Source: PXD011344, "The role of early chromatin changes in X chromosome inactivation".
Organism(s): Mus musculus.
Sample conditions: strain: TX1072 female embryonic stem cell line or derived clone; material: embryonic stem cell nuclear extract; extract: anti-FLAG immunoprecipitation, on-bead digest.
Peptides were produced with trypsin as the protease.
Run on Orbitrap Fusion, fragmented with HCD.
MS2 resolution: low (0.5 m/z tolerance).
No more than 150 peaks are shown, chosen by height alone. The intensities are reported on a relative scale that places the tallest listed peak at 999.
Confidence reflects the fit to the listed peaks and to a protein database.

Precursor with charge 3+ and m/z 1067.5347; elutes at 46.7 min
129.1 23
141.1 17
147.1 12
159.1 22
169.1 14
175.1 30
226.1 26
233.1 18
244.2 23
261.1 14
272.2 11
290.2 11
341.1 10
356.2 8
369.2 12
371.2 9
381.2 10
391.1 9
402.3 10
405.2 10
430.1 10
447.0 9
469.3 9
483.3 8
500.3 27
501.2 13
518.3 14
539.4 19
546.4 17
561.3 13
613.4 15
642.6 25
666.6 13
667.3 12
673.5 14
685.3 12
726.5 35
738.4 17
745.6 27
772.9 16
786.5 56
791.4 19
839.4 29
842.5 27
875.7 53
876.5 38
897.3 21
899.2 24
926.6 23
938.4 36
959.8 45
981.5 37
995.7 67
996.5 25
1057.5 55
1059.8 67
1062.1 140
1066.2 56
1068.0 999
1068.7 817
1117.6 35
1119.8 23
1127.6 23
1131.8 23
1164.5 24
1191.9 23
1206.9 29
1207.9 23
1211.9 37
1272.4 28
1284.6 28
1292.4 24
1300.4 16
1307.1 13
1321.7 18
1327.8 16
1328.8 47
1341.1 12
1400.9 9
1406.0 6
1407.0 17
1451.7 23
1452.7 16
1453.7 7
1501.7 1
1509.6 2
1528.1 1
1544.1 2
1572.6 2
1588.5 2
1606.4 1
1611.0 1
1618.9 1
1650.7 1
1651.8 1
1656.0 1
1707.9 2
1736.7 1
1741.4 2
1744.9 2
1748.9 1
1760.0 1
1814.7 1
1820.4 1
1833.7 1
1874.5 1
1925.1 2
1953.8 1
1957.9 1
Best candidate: IFEGVLESHAKPESPKPAPDWGSQGPFHR - almost certain, 99%
Mass error: -0.5 ppm | Intensity explained: 11% | Bonds covered: 9 of 28 | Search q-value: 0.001 | Neutral mass: 3199.582 Da | Order taken from the database: I1-F2, E3-V5, L6-A10, P12-S14, P15-K16, P17-A18, P19-Q24, G25-H28
Marked peaks: 159.1 imm. W, 175.1 y1, 261.1 b2, 539.4 y4-NH3, 546.4 b5, 613.4 y5, 726.5 y13++, 839.4 y15++, 959.8 b18++, 995.7 y18++, 1059.8 y19++, 1211.9 b11, 1451.7 y13, 1452.7 y13 isotope